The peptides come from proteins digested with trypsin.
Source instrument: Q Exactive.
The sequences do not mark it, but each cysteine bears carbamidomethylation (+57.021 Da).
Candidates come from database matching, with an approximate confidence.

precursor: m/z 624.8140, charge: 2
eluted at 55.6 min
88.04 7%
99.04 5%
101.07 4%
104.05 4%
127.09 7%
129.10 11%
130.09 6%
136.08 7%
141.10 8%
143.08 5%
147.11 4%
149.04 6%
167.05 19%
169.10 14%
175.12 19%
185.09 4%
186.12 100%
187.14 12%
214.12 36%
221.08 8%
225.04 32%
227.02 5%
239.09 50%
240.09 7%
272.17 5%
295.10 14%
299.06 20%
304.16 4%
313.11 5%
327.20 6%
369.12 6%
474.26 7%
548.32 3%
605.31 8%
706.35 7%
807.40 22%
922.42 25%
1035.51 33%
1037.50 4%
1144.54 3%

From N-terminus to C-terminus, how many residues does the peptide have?
Its length is 11 residues.

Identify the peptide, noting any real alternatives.
  NVLDTTMGIER: secure

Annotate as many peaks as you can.
175.12 is y1 | 304.16 is y2 | 474.26 is y4 | 605.31 is y5 | 706.35 is y6 | 807.40 is y7 | 922.42 is y8 | 1035.51 is y9 | 214.12 is b2 | 327.20 is b3 | 186.12 is a2 | 88.04 is imm. D | 104.05 is imm. M

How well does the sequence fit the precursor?
From the calculated m/z, 624.8163, an error of -3.6 ppm follows.

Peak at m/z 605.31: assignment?
The peak at m/z 605.31 is assigned to y5, which represents the last 5 residues (MGIER), charge 1+.

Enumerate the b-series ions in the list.
b2 and b3.

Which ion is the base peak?
It is a2 at m/z 186.12: the first 2 residues (NV), charge 1+, minus CO.